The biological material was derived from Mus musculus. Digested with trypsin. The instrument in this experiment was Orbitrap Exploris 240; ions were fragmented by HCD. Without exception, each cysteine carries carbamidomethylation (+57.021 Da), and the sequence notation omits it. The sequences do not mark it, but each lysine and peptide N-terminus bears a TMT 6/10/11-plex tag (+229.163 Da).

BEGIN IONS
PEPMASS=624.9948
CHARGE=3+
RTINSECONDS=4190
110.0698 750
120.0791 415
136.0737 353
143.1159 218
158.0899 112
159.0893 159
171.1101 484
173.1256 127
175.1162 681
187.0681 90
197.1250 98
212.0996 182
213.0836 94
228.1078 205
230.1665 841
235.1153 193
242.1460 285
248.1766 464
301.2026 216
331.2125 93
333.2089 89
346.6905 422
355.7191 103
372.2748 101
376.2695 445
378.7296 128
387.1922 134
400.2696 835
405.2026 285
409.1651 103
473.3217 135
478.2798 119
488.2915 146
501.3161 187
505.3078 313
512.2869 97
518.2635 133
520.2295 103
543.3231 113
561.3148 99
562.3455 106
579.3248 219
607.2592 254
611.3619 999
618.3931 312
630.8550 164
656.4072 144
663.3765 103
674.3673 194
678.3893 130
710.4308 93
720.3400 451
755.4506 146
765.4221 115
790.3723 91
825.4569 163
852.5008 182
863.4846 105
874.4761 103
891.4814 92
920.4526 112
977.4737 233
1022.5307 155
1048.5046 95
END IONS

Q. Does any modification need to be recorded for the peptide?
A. No, nothing to report.

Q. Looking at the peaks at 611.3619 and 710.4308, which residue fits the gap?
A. Gap: 99.0689 | Match: valine (V) | Residue mass: 99.0684

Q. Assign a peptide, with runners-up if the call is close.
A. AVPNVDAGSIISDTER (99%)

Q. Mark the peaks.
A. [(158.0899, "y1-NH3"), (175.1162, "y1"), (230.1665, "whole tag"), (301.2026, "b1"), (372.2748, "a2"), (387.1922, "y3-H2O"), (400.2696, "b2"), (405.2026, "y3"), (520.2295, "y4"), (607.2592, "y5"), (611.3619, "b4"), (710.4308, "b5"), (720.3400, "y6"), (825.4569, "b6"), (920.4526, "y8"), (977.4737, "y9"), (1022.5307, "b9-H2O"), (1048.5046, "y10")]

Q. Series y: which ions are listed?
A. y1, y3, y4, y5, y6, y8, y9 and y10.